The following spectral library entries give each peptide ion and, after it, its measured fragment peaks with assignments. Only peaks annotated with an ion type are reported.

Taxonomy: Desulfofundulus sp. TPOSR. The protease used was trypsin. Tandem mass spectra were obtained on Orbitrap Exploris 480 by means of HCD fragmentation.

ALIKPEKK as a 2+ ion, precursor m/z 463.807
129.1028 100 "y(1)-H2O"
130.0870 23 "y(1)-NH3"
147.1133 32 "y(1)"
157.1342 67 "a(2)"
185.1295 34 "b(2)"
242.1872 18 "internal-IK"
257.1976 6 "y(2)-H2O"
275.2102 23 "y(2)"
355.1991 24 "internal-KPE"
371.7461 12 "y(6) 2+"
404.2574 6 "y(3)"
428.2914 8 "y(7) 2+"
483.2937 12 "y(4)-H2O"
501.3048 84 "y(4)"
629.4060 37 "y(5)"
652.4144 11 "b(6)"
742.4855 51 "y(6)"
Reliability: 99%

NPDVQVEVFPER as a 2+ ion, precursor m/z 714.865
120.0813 50 "F immonium"
175.1198 74 "y(1)"
212.1042 51 "b(2)"
548.2889 53 "y(4)"
776.3972 80 "y(6)"
875.4611 86 "y(7)"
1003.5245 100 "y(8)"
1102.6001 46 "y(9)"
Reliability: 99%